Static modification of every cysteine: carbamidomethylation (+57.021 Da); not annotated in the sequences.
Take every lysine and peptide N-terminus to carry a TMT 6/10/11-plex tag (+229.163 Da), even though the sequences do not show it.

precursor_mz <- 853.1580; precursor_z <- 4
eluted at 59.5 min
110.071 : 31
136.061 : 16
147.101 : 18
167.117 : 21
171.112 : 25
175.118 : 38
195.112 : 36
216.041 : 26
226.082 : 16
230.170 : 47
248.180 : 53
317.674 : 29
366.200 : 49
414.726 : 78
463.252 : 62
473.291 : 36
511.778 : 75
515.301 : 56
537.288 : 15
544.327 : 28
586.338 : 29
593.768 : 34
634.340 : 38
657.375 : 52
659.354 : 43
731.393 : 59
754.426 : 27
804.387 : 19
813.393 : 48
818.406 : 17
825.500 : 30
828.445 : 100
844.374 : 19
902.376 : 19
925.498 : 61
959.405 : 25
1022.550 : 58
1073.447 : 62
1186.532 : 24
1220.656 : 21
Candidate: GSVADY[Phospho]GNLM[Oxidation]ENQDLLGSPTPPPPPPHQR
ID confidence: 99%
Alternatives: n/a
PTMs: phosphorylation on Y6 and oxidation on M10 | Precursor mass error: +0.5 ppm | Bonds covered: 15 of 28 | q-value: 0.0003 | Protein match: Dedicator of cytokinesis protein 1 (DOCK1, Q14185) | Organism: Homo sapiens | Precursor neutral mass: 3408.603 Da | Order taken from the database: G1-V3, M10-S18, P19-T20, P26-Q28
Peaks accounted for: y1+ +R = 175.118; y4+ +PHQ = 537.288; y5+ +P = 634.340; y5++ = 317.674; y6+ +P = 731.393; y6++ = 366.200; y7+ +P = 828.445; y7++ = 414.726; y8+ +P = 925.498; y8++ = 463.252; y9+ +P = 1022.550; y9++ = 511.778; y11+ +PT = 1220.656; b3+ +GSV = 473.291; b4+ +A = 544.327; b5+ +D = 659.354; b6+ +Y[Phospho] = 902.376; b7+ +G = 959.405; b8+ +N = 1073.447; b9+ +L = 1186.532; internal PP-CO = 167.117; internal VA = 171.112; internal PP = 195.112; Imm-H = 110.071; Imm-Y(ph) = 216.041; tag ion = 230.170

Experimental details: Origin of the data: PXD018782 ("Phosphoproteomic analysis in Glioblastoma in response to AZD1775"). Sample from Homo sapiens. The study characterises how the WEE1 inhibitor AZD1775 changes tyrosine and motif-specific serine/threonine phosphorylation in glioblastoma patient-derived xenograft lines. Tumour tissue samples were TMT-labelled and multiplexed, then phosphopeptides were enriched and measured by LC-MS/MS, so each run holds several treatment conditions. Conditions of this sample: strain: patient-derived xenograft line GBM12; material: glioblastoma xenograft tumour tissue; health: glioblastoma; method: TMT10plex labelling. The protease here was trypsin. Fragmentation method: HCD.